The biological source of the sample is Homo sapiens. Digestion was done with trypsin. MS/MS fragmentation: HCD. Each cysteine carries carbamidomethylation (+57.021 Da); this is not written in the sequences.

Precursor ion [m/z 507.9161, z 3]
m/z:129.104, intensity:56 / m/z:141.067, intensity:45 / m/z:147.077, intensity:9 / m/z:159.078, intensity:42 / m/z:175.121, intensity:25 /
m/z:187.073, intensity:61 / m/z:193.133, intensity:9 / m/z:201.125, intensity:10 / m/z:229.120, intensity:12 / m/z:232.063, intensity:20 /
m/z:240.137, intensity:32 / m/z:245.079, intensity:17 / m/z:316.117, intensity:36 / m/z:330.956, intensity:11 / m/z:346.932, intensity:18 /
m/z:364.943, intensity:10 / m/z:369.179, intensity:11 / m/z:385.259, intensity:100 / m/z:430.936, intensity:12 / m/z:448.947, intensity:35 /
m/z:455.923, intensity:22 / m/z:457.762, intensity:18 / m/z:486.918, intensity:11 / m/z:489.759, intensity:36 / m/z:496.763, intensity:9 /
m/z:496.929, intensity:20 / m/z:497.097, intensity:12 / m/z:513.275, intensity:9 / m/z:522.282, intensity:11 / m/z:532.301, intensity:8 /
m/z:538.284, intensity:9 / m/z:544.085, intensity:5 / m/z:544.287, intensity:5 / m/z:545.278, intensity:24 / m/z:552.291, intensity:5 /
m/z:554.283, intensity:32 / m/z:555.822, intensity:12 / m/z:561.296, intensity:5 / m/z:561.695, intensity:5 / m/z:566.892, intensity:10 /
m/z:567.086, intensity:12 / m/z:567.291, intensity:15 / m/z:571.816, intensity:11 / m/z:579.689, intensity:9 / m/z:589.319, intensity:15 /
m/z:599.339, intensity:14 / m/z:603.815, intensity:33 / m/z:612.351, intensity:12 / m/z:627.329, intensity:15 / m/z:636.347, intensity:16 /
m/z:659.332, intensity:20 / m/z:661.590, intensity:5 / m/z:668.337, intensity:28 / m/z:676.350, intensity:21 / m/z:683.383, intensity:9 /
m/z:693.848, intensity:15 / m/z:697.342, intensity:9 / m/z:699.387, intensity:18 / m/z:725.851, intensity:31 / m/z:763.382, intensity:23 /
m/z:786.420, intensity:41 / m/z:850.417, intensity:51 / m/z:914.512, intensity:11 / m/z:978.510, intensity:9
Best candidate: ADEVEKSSSGM(+15.99)PIR
Estimated probability: 99%
Runners-up: none
Modifications: oxidation on M11
Molecular formula: C61H104N18O25S
Backbone bonds with an ion: 12 of 13
Measured neutral mass: 1520.726 Da
Residues whose order the peaks leave open: P12-I13
Fragment ions: [(175.121, "y1"), (385.259, "y3"), (193.133, "y3 2+"), (532.301, "y4"), (589.319, "y5"), (676.350, "y6"), (763.382, "y7"), (850.417, "y8"), (978.510, "y9"), (489.759, "y9 2+"), (554.283, "y10 2+"), (603.815, "y11 2+"), (668.337, "y12 2+"), (725.851, "y13 2+"), (187.073, "b2"), (316.117, "b3"), (612.351, "y6-CH4SO"), (699.387, "y7-CH4SO"), (786.420, "y8-CH4SO"), (914.512, "y9-CH4SO"), (457.762, "y9-CH4SO 2+"), (522.282, "y10-CH4SO 2+"), (545.278, "y10-H2O 2+"), (571.816, "y11-CH4SO 2+"), (659.332, "y12-H2O 2+"), (693.848, "y13-CH4SO 2+"), (159.078, "a2"), (201.125, "internal-EV-CO"), (229.120, "internal-EV"), (245.079, "internal-DE")]